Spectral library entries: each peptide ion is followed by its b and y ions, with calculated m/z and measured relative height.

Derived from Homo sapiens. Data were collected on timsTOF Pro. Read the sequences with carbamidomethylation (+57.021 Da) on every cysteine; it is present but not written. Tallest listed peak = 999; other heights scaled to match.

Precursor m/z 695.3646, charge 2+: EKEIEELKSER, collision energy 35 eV
258.145	178	b2
304.162	844	y2
387.187	738	b3
391.194	309	y3
500.271	725	b4
519.289	797	y4
629.314	714	b5
632.373	749	y5
758.357	143	b6
761.415	820	y6
871.441	654	b7
890.458	999	y7
999.536	606	b8
1003.542	119	y8
1132.584	476	y9
1215.610	428	b10

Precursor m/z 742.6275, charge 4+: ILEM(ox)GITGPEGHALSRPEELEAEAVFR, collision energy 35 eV
227.175	951	b2
322.187	336	y2
356.218	528	b3
421.256	768	y3
492.293	999	y4
503.253	221	b4
532.275	720	y9 2+
560.275	596	b5
621.336	509	y5
645.322	547	y11 2+
673.359	250	b6
692.373	577	y6
723.373	259	y12 2+
766.889	730	y13 2+
774.407	221	b7
821.415	893	y7
823.431	884	y14 2+
831.428	461	b8
858.949	932	y15 2+
888.459	778	b17 2+
927.479	375	y16 2+
928.481	788	b9
934.499	375	y8
955.990	788	y17 2+
1020.511	567	y18 2+
1063.542	471	y9
1069.037	653	y19 2+
1097.548	836	y20 2+
1114.545	663	b11
1148.072	624	y21 2+
1233.125	442	y23 2+
1289.637	96	y11
1306.642	471	y24 2+

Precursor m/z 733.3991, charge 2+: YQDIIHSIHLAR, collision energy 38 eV
292.129	341	b2
359.240	422	y3
407.156	528	b3
496.299	934	y4
520.240	487	b4
609.383	268	y5
633.324	366	b5
696.415	999	y6
770.383	260	b6
833.474	853	y7
946.558	390	y8
1059.642	601	y9
1174.669	357	y10
1220.642	430	b10

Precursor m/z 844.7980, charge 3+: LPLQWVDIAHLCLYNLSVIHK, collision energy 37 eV
211.144	152	b2
284.172	217	y2
324.228	369	b3
397.256	622	y3
452.287	970	b4
487.277	420	y8 2+
496.324	847	y4
583.356	442	y5
587.324	384	b10 2+
638.366	297	b5
643.866	558	b11 2+
680.376	376	y11 2+
723.882	232	b12 2+
737.434	319	b6
748.906	500	y12 2+
780.424	572	b13 2+
784.424	333	y13 2+
810.483	290	y7
840.966	999	y14 2+
852.461	195	b7
861.955	500	b14 2+
898.480	188	y15 2+
918.977	500	b15 2+
948.014	376	y16 2+
973.547	398	y8
975.519	304	b16 2+
1036.583	188	b9
1041.054	586	y17 2+
1068.569	362	b18 2+
1086.631	319	y9
1105.083	224	y18 2+
1161.625	456	y19 2+
1173.641	275	b10
1210.151	145	y20 2+
1246.661	384	y10
1359.745	188	y11

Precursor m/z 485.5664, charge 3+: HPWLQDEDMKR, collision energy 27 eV
235.119	992	b2
303.214	999	y2
421.198	433	b3
434.254	257	y3
517.750	73	y8 2+
534.282	441	b4
549.281	426	y4
610.790	272	y9 2+
659.316	573	y10 2+
662.341	367	b5
678.324	521	y5
777.368	81	b6
793.351	610	y6
921.409	323	y7
1021.437	558	b8
1034.494	301	y8
1220.573	448	y9

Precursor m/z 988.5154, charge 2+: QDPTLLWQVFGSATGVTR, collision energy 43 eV
276.167	333	y2
375.235	333	y3
432.257	692	y4
442.193	491	b4
533.304	622	y5
555.277	561	b5
604.341	350	y6
668.361	999	b6
691.373	228	y7
748.395	456	y8
854.441	543	b7
895.463	447	y9
982.499	245	b8
994.532	359	y10
1081.568	245	b9
1122.590	745	y11
1228.636	263	b10
1308.670	202	y12
1534.838	368	y14

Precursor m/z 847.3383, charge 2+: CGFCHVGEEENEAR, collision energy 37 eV
246.156	371	y2
365.128	341	b3
489.242	377	y4
525.158	562	b4
618.284	317	y5
662.217	473	b5
747.327	431	y6
761.286	550	b6
818.307	299	b7
876.369	144	y7
933.391	999	y8
947.350	395	b8
1032.459	269	y9
1169.518	209	y10
1329.549	293	y11

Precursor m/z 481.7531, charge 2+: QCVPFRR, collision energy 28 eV
289.096	999	b2
331.220	682	y2
388.165	300	b3
478.288	666	y3
575.341	918	y4
674.410	528	y5
788.387	195	b6
834.440	479	y6

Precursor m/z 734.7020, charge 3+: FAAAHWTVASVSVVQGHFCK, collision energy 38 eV
393.190	905	b7 2+
454.212	999	y3
591.271	765	y4
624.314	172	y11 2+
648.292	968	y5
776.351	328	y6
785.373	734	b7
875.419	624	y7
1028.497	671	b19 2+
1042.510	515	b10
1061.520	843	y9

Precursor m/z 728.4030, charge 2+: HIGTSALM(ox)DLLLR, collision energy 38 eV
251.150	999	b2
308.172	894	b3
401.287	285	y3
409.219	236	b4
496.251	304	b5
514.371	440	y4
567.289	168	b6
629.398	292	y5
680.373	341	b7
776.433	316	y6
889.518	174	y7
942.435	285	b9
960.555	180	y8
1047.587	298	y9
1055.519	143	b10
1148.634	242	y10
1205.656	645	y11
1318.740	236	y12

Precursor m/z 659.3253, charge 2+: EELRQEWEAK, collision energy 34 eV
218.150	496	y2
259.092	320	b2
347.193	244	y3
528.278	259	b4
533.272	450	y4
662.314	275	y5
785.379	175	b6
946.474	351	y7
971.458	168	b7
1100.501	999	b8
1171.538	76	b9

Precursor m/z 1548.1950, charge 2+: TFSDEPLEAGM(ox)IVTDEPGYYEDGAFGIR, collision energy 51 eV
345.224	999	y3
492.293	472	y4
580.225	480	b5
620.352	627	y6
677.278	209	b6
735.378	225	y7
790.362	465	b7
864.421	441	y8
919.404	302	b8
1247.569	194	y11
1307.582	85	b12
1344.622	77	y12